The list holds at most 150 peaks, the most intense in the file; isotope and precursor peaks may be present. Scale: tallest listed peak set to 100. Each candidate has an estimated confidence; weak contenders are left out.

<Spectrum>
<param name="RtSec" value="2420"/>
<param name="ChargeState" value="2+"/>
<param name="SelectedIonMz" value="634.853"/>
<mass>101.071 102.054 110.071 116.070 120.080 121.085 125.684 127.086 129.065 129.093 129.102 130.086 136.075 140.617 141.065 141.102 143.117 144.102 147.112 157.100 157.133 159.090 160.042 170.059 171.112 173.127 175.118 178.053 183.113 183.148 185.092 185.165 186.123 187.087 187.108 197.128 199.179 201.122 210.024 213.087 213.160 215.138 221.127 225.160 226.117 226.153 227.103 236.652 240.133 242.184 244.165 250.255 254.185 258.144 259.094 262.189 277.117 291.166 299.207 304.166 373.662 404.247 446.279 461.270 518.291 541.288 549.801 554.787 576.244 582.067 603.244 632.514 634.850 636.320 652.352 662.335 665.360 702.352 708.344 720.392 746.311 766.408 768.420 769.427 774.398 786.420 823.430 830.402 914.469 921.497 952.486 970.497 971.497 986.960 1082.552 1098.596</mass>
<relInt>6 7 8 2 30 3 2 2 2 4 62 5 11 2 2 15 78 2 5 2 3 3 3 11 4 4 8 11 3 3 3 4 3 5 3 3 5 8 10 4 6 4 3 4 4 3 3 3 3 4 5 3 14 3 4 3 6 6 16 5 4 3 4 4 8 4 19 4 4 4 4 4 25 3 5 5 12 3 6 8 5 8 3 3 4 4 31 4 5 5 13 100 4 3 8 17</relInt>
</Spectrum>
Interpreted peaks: 147.11 -> y1, 291.17 -> y3, 404.25 -> y4, 461.27 -> y5, 518.29 -> y6, 665.36 -> y7, 766.41 -> y8, 823.43 -> y9, 970.50 -> y10, 1098.60 -> y11, 549.80 -> y11^2+, 171.11 -> b1, 299.21 -> b2, 446.28 -> b3, 129.10 -> y1-H2O, 130.09 -> y1-NH3, 952.49 -> y10-H2O, 541.29 -> y11-NH3^2+, 143.12 -> a1, 634.85 -> parent^2+, 240.13 -> int. LGS-H2O, 258.14 -> int. LGS, 120.08 -> immonium F, 121.09 -> immonium F M+1, 971.50 -> y10 M+1
Top hit: [Carbamidomethyl]-LKFGTFGGLGSK
Probability: 85%
Elemental formula: C59H93N15O16
Calculated monoisotopic mass: 1267.6925 Da
From protein: AHNAK nucleoprotein (Ahnak, E9Q616)
Position in protein: 5586-5597
Precursor neutral mass: 1267.691 Da
Order not fixed by the main ion series: G10-S11

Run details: The specimen is from Mus musculus. Sample conditions: material: keratinocytes; genotype: Cre-inducible TurboID-MAP3K1 transgenic. Cleavage enzyme: trypsin. Fragmentation by HCD; spectra measured on Orbitrap Eclipse.